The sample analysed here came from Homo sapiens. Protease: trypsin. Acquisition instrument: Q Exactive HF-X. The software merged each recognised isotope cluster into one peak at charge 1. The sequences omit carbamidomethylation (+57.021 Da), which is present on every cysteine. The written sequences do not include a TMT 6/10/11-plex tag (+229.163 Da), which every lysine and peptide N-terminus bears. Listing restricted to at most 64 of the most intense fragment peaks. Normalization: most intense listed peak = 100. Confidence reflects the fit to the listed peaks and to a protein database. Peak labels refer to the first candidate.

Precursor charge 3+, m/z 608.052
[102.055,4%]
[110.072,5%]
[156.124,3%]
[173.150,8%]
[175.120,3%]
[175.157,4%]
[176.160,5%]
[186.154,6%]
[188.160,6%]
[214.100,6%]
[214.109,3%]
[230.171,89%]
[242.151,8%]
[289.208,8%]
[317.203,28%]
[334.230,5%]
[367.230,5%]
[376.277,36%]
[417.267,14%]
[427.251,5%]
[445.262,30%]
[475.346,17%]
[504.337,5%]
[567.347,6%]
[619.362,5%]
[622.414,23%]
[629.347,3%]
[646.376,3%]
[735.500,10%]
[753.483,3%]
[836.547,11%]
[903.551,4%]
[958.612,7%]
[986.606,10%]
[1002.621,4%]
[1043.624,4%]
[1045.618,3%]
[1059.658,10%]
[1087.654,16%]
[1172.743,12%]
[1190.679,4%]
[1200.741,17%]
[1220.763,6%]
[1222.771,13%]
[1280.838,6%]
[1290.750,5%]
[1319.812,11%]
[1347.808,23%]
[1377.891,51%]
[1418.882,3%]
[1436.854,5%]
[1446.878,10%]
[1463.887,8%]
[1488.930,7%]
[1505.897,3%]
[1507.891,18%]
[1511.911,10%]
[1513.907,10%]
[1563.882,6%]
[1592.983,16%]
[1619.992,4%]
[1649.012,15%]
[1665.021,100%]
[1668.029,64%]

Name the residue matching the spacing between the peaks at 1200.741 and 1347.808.
The gap equals 147.067 and corresponds to phenylalanine (F), which has a residue mass of 147.068.

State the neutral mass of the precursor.
Take the m/z, subtract 1.00728, multiply what remains by 3, and you get 1821.134 Da.

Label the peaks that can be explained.
cleaved tag 230.171 | a1 289.208 | b1 317.203 | y1 376.277 | a2 417.267 | b2-H2O 427.251 | b2 445.262 | y2 475.346 | y3 622.414 | b4 629.347 | y4 735.500 | y9++ 753.483 | y5 836.547 | int. PSKTLF 903.551 | a5 958.612 | b5 986.606 | a6 1059.658 | b6 1087.654 | a7 1172.743 | b7 1200.741 | y7 1280.838 | a8 1319.812 | b8 1347.808 | y8 1377.891 | a9 1418.882 | b9 1446.878 | y9-NH3 1488.930

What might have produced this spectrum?
SQPSKTLFVK
Certainty: high

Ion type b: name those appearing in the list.
b1, b2, b4, b5, b6, b7, b8 and b9.

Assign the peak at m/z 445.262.
At m/z 445.262 the ion is b2, which denotes the first 2 residues (SQ), charge 1+.

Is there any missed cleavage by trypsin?
Count: 1. Location: after K5.

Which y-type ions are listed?
y1, y2, y3, y4, y5, y7, y8 and y9.